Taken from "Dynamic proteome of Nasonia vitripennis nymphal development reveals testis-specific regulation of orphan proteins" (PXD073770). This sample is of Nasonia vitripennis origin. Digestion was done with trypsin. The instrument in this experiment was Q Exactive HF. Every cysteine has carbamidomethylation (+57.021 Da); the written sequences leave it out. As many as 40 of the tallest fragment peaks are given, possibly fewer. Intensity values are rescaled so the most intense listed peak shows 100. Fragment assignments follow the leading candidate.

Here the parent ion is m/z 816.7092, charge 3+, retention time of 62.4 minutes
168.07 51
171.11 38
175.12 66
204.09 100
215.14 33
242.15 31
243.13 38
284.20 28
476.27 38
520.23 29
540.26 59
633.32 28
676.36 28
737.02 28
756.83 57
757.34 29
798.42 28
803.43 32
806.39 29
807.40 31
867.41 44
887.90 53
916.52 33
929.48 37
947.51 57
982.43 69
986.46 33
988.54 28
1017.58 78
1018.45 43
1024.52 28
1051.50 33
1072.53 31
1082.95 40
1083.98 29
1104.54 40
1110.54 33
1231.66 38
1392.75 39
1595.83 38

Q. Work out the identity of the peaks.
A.
y1	175.12
y4	520.23
y5	633.32
y7	867.41
y8	982.43
y9	1110.54
y12^2+	756.83
y14^2+	887.90
y16^2+	1018.45
y17^2+	1082.95
b2	171.11
b3	284.20

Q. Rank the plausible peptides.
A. GLLENM[Oxidation]YVCNQKDSFLNCAR
Reliability: 0.99